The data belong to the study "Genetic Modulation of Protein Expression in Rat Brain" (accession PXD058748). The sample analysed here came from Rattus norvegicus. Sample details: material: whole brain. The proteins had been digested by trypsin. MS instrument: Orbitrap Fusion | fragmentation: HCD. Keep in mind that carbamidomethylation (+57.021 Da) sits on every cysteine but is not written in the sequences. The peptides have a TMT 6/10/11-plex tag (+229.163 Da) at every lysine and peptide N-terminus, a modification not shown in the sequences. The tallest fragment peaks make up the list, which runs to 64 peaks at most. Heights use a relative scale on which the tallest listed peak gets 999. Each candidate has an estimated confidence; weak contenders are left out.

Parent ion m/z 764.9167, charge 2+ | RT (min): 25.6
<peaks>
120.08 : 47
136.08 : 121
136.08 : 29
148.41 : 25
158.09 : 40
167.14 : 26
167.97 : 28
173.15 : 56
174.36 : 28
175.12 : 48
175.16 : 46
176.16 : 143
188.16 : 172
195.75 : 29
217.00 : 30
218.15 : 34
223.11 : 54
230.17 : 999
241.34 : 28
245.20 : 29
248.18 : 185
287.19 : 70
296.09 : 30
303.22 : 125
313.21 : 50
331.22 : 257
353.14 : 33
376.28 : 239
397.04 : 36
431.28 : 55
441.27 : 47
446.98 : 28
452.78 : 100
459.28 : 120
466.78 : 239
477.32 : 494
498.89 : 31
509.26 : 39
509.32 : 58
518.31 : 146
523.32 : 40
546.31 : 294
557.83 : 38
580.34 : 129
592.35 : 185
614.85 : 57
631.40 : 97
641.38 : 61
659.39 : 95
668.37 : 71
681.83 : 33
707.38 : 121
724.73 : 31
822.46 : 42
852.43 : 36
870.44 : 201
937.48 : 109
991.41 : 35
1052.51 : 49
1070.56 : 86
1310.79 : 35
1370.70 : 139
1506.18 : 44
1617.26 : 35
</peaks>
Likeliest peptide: TQSIYDDTK (prob. 99%)
PTMs: only the fixed ones
Precursor error: +0.1 ppm
Precursor neutral mass: 1527.819 Da
Fragment annotation: y1 (376.28) | y2 (477.32) | y3 (592.35) | y4 (707.38) | y5 (870.44) | y7 (1070.56) | b1 (331.22) | b2 (459.28) | b3 (546.31) | b4 (659.39) | b5 (822.46) | b6 (937.48) | b7 (1052.51) | y5-H2O (852.43) | b2-H2O (441.27) | b4-H2O (641.38) | a1 (303.22) | a2 (431.28) | a3 (518.31) | a4 (631.40) | Imm-Y (136.08) | cleaved tag (230.17)